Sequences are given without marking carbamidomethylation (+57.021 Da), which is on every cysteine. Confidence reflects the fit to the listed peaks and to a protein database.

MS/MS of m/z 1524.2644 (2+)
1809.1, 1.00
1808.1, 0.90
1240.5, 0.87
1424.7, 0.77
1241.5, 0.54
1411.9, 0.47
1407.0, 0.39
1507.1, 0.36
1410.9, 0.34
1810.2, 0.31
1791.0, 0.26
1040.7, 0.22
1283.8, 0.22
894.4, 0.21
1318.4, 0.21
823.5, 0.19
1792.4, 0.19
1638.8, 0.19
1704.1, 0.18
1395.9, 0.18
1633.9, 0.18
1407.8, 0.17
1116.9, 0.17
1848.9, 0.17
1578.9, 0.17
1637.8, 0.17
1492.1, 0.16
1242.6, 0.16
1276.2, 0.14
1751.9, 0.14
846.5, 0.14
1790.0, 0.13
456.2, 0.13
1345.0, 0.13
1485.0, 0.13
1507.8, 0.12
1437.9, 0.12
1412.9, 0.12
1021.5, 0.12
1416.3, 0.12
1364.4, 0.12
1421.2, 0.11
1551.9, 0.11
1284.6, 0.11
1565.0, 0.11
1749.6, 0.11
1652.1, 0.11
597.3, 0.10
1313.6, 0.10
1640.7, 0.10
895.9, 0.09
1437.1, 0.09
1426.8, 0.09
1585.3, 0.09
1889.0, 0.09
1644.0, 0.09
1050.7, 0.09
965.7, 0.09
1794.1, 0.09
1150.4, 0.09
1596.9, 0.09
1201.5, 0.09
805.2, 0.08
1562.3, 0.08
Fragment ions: y12 at 1313.6, y13 at 1410.9, y16 at 1808.1, y23 2+ at 1283.8, y25 2+ at 1395.9, y26 2+ at 1424.7, b8 at 823.5, b9 at 894.4, b12 at 1240.5, b15 at 1637.8, b17 at 1848.9, y16-H2O at 1790.0, y16-NH3 at 1791.0, b12 13C at 1241.5, b15 13C at 1638.8, y16 13C at 1809.1
Best candidate: AEGHSPMLAACDLQRPNAVTQLQVVGER - 90%
Theoretical neutral mass: 3046.5077 Da | Mass error: +2.2 ppm | Share of listed intensity explained: 47% | Bond coverage: 9 of 27 | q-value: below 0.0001 | From protein: Signal recognition particle protein (ffh, U1F8Y4) | Location: 126-153 | Measured neutral mass: 3046.514 Da

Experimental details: The biological material was derived from Cutibacterium granulosum DSM 20700. Protease for the digest: trypsin. MS2 spectra: CID, acquired on Orbitrap Fusion Lumos. Fragment masses are of low resolution, good to about 0.5 m/z.